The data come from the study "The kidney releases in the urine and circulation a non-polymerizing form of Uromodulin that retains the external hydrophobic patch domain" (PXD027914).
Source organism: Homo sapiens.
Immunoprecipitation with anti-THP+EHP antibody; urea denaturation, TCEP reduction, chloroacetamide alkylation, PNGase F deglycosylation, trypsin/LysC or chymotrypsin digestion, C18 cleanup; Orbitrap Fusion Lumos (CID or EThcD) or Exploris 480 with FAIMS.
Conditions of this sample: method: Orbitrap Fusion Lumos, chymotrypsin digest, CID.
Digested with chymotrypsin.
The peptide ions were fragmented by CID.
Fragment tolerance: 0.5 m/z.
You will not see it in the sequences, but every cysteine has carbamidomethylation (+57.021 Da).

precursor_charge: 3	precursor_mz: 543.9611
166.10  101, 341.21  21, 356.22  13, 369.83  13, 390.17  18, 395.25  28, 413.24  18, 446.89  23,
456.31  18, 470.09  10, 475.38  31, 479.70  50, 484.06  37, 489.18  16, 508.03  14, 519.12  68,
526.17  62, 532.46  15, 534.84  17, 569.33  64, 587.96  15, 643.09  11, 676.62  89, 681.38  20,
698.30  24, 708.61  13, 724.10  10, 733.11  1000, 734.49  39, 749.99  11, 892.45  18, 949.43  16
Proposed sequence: KLVDPQGPLKDCIF - 0.90
Monoisotopic mass: 1628.8596 Da | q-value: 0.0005 | Protein's organism: Homo sapiens | Specificity: one end was not made by the enzyme | Residues the ladder does not order: K1-V3, P5-Q6, P8-C12
Marked peaks:
166.10	y1
341.21	b3
446.89	y7^2+
456.31	b4
475.38	y8^2+
676.62	b12^2+
681.38	b6
733.11	b13^2+
892.45	y7
949.43	y8